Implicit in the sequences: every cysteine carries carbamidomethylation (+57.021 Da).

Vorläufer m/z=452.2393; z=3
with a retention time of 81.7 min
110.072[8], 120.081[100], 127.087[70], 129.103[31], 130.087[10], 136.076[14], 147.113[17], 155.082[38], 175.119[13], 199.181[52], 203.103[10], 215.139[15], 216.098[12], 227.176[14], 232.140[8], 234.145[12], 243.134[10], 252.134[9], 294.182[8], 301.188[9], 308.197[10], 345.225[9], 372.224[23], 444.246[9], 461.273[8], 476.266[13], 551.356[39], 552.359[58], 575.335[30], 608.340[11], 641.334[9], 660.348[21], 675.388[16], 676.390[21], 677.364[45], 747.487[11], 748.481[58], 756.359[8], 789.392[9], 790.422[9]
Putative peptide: IKEDNFFQVSK (90%)
Molecular formula: C62H95N15O19
Theoretical neutral mass: 1353.6929 Da
Share of listed intensity explained: 23%
Bond coverage: 4 of 10
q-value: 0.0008
Neutral mass: 1353.696 Da
Assignments:
m/z 120.081: imm(F)
m/z 129.103: y1-H2O
m/z 130.087: y1-NH3
m/z 147.113: y1
m/z 234.145: y2
m/z 444.246: y4-NH3
m/z 461.273: y4
m/z 608.340: y5

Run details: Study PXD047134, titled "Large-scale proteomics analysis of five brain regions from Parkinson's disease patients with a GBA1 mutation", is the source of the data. The specimen is from Homo sapiens. Experimental condition: material: brain tissue; clinical group: idiopathic Parkinson's disease. Proteolysis: trypsin. Fragment spectra were generated by HCD and measured on Q Exactive HF.